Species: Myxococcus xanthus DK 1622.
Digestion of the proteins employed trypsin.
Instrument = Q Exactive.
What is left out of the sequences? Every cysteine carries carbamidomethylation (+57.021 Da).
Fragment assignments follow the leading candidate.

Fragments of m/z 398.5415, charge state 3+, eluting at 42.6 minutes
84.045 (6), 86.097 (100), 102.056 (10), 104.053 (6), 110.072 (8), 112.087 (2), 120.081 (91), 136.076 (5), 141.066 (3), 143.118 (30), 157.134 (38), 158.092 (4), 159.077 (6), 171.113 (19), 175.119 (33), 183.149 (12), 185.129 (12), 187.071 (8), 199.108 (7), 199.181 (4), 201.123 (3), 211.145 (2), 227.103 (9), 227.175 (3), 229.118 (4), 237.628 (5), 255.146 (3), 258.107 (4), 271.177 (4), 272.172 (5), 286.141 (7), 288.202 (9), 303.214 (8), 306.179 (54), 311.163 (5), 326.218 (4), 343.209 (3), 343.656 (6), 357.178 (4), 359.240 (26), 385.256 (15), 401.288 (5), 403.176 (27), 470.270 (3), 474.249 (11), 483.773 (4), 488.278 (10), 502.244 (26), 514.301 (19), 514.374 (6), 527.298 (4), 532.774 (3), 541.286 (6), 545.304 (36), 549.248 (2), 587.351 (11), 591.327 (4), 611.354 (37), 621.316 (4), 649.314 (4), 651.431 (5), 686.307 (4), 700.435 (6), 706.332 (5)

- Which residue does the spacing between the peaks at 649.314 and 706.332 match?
  They sit 57.018 apart, and that matches glycine (G) (residue mass 57.021).

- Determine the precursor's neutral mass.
  1192.603 Da, found by subtracting 1.00728 from the m/z and multiplying the difference by 3.

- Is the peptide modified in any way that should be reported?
  No, there is none to report.

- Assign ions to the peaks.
  175.12 (y_1), 288.20 (y_2), 359.24 (y_3), 488.28 (y_4), 545.30 (y_5), 403.18 (b_3), 502.24 (b_4), 649.31 (b_5), 706.33 (b_6), 158.09 (y_1-NH3), 271.18 (y_2-NH3), 470.27 (y_4-H2O), 527.30 (y_5-H2O), 474.25 (a_4), 621.32 (a_5), 157.13 (internal AI-CO), 159.08 (internal GE-CO), 185.13 (internal AI), 187.07 (internal GE), 258.11 (internal GEA), 84.05 (immonium E-H2O), 86.10 (immonium L/I), 102.06 (immonium E), 104.05 (immonium M), 112.09 (immonium R-NH3), 120.08 (immonium F)

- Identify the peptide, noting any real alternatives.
  MRDVFGEAIR
Confidence in the match: 0.99
Probable co-eluting peptide: LDGEEHLILR/3 at m/z 398.89, with 229.12 (b_2), 286.14 (b_3), 401.29 (y_3), 514.37 (y_4), 651.43 (y_5)